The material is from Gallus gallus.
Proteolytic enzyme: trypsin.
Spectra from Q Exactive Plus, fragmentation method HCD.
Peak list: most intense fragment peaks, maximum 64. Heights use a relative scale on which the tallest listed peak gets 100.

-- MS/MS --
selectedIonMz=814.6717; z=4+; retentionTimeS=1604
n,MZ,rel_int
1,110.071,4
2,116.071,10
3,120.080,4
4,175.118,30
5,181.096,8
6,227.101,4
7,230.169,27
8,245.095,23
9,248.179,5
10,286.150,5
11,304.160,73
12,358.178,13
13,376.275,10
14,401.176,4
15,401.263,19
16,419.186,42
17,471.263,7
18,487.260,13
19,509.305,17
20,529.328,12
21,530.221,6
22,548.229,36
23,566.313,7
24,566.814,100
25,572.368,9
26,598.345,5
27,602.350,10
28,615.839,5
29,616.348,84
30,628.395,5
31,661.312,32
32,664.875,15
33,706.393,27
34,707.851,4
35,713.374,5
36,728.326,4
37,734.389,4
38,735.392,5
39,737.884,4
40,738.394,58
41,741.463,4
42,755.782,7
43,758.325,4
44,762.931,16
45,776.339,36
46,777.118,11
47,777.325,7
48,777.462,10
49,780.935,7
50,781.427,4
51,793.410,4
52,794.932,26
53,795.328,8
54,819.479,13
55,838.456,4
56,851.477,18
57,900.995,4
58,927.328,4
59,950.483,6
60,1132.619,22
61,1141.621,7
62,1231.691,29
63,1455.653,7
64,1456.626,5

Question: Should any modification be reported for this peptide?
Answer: Yes. Mods: a TMT 6/10/11-plex tag on the N-terminus, a TMT 6/10/11-plex tag on K2, oxidation on M9, a TMT 6/10/11-plex tag on K15 and trioxidation on C16.

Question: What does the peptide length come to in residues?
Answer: 22 residues in total.

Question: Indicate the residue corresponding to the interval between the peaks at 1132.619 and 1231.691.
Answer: The gap equals 99.072 and corresponds to valine (V), which has a residue mass of 99.068.

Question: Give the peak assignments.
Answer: 566.814 [b6 2+], 616.348 [b7 2+], 304.160 [y2], 738.394 [b9 2+], 419.186 [y3], 548.229 [y4], 776.339 [y6], 661.312 [y5], 175.118 [y1], 1231.691 [b7], 230.169 [cleaved tag], 794.932 [b10 2+], 245.095 [internal-PM[+15.9949]], 1132.619 [b6], 401.263 [b3 2+], 851.477 [b11 2+], 509.305 [b5 2+], 664.875 [b8 2+], 358.178 [internal-PM[+15.9949]I], 529.328 [internal-GNK[+229.1629]], 777.118 [b15 3+], 1455.653 [y10], 471.263 [internal-PM[+15.9949]IL], 530.221 [y4-H2O], 628.395 [internal-VGNK[+229.1629]], 286.150 [y2-H2O], 927.328 [y7], 758.325 [y6-H2O], 401.176 [y3-H2O], 728.326 [y10 2+]

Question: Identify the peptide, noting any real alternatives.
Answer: [+229.1629]-VK[+229.1629]DTDDVPM[+15.9949]ILVGNK[+229.1629]C[+47.9847]DLEDER, 0.90

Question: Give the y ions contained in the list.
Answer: y1, y2, y3, y4, y5, y6, y7 and y10.

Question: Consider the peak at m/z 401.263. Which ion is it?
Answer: It is b3 2+ at m/z 401.263: the first 3 residues (VKD), charge 2+.

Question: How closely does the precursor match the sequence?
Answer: That is an error of -1.3 ppm, since the calculated m/z is 814.6728.

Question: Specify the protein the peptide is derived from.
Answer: Ras-related protein Rap-1b (RAP1B, Q5ZHX1), residues 103 to 124.